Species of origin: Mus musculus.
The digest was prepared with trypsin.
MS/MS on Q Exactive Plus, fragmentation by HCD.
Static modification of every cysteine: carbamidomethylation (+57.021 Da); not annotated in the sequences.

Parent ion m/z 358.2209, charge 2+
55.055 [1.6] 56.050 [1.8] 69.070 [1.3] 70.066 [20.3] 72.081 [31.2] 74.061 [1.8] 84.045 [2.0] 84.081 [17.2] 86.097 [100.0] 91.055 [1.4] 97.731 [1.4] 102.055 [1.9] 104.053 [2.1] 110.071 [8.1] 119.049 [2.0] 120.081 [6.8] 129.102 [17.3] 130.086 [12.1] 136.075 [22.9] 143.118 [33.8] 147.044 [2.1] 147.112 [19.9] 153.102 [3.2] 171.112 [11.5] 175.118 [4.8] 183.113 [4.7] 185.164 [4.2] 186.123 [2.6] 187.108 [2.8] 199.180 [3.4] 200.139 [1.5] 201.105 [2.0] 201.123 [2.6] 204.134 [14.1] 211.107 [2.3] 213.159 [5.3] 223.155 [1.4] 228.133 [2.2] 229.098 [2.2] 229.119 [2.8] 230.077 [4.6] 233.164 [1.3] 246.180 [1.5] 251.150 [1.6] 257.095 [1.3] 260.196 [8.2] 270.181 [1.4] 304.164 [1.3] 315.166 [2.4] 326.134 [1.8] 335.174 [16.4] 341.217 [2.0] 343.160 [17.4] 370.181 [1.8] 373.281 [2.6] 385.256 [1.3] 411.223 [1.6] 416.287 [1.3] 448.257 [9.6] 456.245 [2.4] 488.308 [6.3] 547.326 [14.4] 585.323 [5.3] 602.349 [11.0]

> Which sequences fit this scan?
* LGGDLLK (prob. 0.99)

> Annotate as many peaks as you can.
- 84.08: immonium K-17
- 86.10: immonium L/I
- 129.10: y1-18
- 130.09: y1-17
- 143.12: a2
- 147.11: y1
- 153.10: b2-18
- 171.11: b2
- 200.14: a3
- 201.12: internal-DL-28
- 228.13: b3
- 229.12: internal-DL
- 230.08: internal-GGD
- 260.20: y2
- 315.17: a4
- 343.16: b4
- 373.28: y3
- 456.25: b5
- 488.31: y4
- 585.32: y6-17
- 602.35: y6

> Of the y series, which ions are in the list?
y1, y2, y3, y4 and y6.

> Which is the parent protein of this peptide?
BTB/POZ domain-containing protein 8 (Btbd8, D3YUB6), residues 191 to 197.

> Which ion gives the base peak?
That peak, m/z 86.097, is immonium L/I: the immonium ion of leucine or isoleucine.

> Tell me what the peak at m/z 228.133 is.
What appears at m/z 228.133 is b3, namely the first 3 residues (LGG), charge 1+.